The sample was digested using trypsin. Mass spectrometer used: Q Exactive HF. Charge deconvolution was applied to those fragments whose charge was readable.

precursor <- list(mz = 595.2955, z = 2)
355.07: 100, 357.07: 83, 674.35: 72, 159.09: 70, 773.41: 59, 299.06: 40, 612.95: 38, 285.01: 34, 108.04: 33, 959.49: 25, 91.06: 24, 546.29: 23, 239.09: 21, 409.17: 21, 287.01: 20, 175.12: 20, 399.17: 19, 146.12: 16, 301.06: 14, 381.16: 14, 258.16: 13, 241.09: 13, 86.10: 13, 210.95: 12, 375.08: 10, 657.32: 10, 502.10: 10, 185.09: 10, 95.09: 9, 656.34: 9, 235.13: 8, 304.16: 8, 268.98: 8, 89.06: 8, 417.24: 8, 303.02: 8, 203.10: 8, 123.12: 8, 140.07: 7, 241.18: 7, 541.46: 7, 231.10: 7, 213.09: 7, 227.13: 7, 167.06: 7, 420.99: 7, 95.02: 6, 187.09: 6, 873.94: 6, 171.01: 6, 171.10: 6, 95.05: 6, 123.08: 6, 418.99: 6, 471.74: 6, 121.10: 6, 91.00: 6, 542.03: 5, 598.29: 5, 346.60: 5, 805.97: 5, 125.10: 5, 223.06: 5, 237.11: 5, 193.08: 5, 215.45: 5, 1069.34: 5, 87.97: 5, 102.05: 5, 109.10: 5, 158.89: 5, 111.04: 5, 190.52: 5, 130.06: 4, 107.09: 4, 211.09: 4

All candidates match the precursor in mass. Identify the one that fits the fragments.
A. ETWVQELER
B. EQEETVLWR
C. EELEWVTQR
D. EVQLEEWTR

Which one? A, ETWVQELER. Count the b and y ions that match: 8 for A, 1 for B, 1 for C and 1 for D.

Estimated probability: 99%
Matched peaks: [(175.12, "y1"), (304.16, "y2"), (417.24, "y3"), (546.29, "y4"), (674.35, "y5"), (773.41, "y6"), (959.49, "y7"), (231.10, "b2"), (656.34, "y5-H2O"), (657.32, "y5-NH3"), (471.74, "y7-NH3 2+"), (213.09, "b2-H2O"), (399.17, "b3-H2O"), (203.10, "a2"), (86.10, "Imm-L/I"), (159.09, "Imm-W")]